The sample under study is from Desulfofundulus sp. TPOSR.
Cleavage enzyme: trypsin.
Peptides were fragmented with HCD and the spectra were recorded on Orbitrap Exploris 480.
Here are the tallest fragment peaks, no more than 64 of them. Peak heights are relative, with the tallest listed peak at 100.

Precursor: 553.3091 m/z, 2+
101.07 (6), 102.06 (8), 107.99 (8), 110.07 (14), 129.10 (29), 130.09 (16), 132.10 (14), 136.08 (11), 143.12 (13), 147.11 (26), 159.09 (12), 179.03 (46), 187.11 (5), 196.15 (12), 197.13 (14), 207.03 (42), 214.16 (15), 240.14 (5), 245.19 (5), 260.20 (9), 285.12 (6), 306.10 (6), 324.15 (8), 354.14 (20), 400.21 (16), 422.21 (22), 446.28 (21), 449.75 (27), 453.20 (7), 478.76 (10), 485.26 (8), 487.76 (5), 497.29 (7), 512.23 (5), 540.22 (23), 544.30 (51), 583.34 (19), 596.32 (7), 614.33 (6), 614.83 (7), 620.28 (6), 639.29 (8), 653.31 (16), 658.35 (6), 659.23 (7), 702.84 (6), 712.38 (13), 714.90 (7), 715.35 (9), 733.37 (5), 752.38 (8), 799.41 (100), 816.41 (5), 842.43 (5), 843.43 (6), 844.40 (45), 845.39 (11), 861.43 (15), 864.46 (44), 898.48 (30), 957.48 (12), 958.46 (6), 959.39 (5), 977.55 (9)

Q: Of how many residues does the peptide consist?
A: Number of residues: 9.

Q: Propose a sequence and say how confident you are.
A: QLGNRYEIL
Posterior probability: 0.95
Other contenders: n/a

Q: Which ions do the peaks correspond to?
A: 132.10 (y1 +L); 245.19 (y2 +I); 864.46 (y7); 977.55 (y8 +L); 861.43 (b7); 487.76 (b8(2+) +I); 715.35 (b6-NH3); 844.40 (b7-NH3); 422.21 (b7-H2O(2+)); 957.48 (b8-NH3); 478.76 (b8-H2O(2+)); 101.07 (a1); 214.16 (a2); 544.30 (precursor-H2O(2+)); 102.06 (E immonium); 136.08 (Y immonium)

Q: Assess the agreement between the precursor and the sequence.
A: That is an error of +9.8 ppm, since the calculated m/z is 553.3037.

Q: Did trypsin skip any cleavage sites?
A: No cut occurred after R5, so the count is 1.